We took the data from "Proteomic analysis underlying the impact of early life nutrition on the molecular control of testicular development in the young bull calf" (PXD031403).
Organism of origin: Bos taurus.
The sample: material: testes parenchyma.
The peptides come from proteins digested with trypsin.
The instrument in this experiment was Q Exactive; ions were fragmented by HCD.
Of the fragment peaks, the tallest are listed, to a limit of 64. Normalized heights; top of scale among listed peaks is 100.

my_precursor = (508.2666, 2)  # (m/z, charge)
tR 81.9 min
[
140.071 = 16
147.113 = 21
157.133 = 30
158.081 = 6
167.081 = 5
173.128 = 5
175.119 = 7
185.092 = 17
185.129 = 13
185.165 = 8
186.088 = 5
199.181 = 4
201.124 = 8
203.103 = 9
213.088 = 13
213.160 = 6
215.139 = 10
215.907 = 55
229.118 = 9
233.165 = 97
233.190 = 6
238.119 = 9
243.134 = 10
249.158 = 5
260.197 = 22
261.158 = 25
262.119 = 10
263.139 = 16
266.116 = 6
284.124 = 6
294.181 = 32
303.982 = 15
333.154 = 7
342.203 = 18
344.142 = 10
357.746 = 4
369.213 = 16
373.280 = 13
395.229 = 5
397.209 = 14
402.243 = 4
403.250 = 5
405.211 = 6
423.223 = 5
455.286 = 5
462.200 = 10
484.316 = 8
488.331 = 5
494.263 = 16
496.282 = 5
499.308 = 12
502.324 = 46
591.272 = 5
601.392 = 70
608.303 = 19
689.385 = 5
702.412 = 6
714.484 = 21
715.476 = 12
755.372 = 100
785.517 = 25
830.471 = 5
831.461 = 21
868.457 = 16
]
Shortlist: {"FLFNAEFK": "confident, 99%"}
Chemical formula: C51H70N10O12
Mass error: +1.2 ppm
Bond coverage: 7 of 7
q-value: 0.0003
Species: Bos taurus
Neutral mass: 1014.519 Da
Stretches of unproven order: none
Fragment assignments:
y1: 147.113
y2: 294.181
y3: 423.223
y4: 494.263
y5: 608.303
y6: 755.372
y7: 868.457
b2: 261.158
y3-H2O: 405.211
y5-NH3: 591.272
a2: 233.165
int FNA: 333.154
int FNAE: 462.200
Likely co-fragmented peptide: QTALVELLK/2 at m/z 507.81, with y2 260.197, y3 373.280, y4 502.324, y5 601.392, y7 785.517